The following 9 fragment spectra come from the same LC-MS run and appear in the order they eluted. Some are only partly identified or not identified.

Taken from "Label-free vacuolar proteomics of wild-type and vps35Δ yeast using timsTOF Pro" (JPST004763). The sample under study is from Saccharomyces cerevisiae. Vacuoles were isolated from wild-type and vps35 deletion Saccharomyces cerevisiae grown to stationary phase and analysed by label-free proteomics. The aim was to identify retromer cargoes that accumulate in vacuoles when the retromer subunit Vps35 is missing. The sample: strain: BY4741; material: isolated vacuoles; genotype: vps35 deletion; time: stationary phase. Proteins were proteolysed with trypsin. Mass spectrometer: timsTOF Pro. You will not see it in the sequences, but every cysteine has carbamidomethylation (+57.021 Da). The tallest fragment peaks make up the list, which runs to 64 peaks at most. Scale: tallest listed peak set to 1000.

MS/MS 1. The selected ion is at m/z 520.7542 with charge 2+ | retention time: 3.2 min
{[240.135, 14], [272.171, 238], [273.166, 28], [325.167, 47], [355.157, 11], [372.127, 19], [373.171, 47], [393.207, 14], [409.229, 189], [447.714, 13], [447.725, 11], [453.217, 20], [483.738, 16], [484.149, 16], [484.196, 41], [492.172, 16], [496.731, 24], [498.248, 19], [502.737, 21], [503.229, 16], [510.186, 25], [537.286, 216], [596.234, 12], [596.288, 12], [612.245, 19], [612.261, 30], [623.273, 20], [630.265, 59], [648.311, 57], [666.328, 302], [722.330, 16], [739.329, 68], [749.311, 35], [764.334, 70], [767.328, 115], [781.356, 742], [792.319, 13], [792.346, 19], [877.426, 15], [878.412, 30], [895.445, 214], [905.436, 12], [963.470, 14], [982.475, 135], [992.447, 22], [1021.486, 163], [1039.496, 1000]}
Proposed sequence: unidentified

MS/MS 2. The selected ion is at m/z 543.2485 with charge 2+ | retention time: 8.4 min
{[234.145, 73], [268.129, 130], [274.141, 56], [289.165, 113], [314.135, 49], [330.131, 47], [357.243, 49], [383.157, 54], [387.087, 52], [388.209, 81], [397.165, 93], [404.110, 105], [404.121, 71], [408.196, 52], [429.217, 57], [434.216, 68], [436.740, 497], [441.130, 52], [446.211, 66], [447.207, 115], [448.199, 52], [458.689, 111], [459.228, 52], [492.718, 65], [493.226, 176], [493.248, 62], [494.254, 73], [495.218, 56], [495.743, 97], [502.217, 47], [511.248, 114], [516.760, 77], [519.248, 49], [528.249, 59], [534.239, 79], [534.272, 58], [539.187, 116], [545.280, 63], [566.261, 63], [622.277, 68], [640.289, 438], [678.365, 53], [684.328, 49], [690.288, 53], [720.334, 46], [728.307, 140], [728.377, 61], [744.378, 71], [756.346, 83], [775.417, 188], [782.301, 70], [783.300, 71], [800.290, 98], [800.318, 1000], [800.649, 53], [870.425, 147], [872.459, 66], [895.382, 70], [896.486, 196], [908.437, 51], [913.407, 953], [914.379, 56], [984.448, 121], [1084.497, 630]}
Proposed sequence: no reliable match

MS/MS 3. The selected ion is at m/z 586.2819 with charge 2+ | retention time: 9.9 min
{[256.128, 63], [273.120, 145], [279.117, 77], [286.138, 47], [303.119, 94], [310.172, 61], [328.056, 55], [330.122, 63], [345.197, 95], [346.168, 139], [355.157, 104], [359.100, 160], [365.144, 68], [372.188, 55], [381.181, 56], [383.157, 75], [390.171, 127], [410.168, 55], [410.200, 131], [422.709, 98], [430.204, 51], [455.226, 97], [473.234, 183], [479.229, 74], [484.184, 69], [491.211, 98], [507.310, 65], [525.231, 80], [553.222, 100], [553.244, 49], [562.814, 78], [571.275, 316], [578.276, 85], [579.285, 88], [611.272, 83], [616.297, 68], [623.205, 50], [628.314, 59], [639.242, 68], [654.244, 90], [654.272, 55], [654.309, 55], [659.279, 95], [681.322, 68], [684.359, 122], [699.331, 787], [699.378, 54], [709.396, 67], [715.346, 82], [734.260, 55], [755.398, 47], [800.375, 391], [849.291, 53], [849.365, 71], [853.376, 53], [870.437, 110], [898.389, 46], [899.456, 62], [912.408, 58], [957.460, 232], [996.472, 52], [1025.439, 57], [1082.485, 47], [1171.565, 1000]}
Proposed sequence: DVSDAIHSAEK
P(correct): 90%
Precursor mass error: -2.1 ppm
From protein: RHO GTPase-activating protein RGD1 (RGD1, P38339)
Assignments: 286.138 = y(5)²⁺, 479.229 = y(9)²⁺, 571.275 = y(5), 684.359 = y(6), 755.398 = y(7), 957.460 = y(9), 1025.439 = b(10)

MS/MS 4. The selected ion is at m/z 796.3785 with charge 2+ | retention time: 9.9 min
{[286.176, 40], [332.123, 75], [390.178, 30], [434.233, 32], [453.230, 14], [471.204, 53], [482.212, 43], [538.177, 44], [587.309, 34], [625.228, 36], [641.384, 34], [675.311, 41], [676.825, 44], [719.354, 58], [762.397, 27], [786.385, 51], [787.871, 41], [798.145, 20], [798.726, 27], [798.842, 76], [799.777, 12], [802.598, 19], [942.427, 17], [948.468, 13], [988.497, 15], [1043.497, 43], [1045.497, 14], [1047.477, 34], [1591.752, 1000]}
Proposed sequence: unknown

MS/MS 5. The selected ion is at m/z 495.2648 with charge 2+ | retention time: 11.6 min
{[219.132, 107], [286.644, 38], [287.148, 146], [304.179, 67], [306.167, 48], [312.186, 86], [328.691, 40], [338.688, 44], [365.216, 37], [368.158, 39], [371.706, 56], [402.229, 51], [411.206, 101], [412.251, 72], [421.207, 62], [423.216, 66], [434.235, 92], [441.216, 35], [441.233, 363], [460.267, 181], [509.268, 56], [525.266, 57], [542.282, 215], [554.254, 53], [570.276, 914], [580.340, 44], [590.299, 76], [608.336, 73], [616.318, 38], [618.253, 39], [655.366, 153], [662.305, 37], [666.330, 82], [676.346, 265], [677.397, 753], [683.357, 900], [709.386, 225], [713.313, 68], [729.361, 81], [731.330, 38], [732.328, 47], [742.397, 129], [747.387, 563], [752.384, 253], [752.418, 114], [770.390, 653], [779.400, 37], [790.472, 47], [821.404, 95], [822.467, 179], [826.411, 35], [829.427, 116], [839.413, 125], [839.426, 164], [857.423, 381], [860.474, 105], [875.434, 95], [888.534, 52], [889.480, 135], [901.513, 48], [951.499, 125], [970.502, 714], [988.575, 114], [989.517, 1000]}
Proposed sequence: no confident match

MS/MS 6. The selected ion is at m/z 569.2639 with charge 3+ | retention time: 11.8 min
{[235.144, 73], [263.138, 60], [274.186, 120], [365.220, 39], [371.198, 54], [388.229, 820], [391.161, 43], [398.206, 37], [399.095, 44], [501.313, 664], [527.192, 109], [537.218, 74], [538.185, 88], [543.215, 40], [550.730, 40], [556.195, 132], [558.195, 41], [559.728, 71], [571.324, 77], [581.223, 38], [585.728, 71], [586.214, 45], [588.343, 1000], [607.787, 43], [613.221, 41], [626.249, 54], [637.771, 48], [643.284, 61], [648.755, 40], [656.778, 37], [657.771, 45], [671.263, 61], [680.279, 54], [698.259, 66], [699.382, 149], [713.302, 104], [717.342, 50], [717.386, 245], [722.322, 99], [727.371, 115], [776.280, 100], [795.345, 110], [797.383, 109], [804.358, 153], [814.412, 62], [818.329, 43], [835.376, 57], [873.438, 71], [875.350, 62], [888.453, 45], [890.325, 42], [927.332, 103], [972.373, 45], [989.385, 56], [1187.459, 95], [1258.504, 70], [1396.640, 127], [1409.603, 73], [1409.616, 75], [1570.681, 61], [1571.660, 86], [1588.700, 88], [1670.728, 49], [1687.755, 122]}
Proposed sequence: no reliable match

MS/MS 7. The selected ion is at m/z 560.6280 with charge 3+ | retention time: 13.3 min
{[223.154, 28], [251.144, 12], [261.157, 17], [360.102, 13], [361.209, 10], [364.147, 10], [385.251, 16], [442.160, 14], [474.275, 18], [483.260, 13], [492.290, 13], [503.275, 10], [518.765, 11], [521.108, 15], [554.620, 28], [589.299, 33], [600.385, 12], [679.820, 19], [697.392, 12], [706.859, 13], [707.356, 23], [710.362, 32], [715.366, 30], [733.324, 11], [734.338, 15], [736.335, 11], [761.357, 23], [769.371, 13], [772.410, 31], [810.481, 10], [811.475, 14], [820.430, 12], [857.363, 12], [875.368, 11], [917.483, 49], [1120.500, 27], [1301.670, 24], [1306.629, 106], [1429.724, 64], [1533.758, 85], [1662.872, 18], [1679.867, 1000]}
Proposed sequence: no peptide assigned

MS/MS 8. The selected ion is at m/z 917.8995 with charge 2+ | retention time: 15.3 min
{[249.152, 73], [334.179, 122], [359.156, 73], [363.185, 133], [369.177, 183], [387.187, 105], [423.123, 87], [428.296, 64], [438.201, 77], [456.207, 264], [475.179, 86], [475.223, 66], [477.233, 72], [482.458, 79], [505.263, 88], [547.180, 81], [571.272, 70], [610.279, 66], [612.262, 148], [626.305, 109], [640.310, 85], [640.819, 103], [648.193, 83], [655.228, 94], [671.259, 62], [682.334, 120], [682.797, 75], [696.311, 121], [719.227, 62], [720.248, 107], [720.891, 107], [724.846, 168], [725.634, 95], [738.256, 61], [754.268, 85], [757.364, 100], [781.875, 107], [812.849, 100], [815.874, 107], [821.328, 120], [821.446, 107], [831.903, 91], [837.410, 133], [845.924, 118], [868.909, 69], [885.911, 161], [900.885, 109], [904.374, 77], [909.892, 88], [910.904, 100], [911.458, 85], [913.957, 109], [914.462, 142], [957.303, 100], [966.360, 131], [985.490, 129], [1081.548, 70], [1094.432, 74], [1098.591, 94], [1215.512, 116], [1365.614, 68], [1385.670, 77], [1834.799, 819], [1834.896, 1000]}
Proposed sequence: unknown

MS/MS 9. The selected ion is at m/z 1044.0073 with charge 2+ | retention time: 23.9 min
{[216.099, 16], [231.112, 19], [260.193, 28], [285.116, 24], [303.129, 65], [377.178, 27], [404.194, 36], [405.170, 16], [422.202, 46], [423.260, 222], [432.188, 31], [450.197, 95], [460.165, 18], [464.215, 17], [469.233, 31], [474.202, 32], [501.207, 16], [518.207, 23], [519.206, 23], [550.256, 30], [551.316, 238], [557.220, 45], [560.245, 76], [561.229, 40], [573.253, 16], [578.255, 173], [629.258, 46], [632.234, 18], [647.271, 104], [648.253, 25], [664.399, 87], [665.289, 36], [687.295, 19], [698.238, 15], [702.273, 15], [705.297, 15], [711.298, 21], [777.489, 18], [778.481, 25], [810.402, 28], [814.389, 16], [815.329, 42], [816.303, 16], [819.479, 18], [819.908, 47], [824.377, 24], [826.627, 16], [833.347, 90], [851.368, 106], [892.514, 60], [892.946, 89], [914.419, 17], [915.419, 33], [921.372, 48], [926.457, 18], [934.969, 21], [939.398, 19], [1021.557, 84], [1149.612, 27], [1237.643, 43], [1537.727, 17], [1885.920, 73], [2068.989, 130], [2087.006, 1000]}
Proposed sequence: no reliable match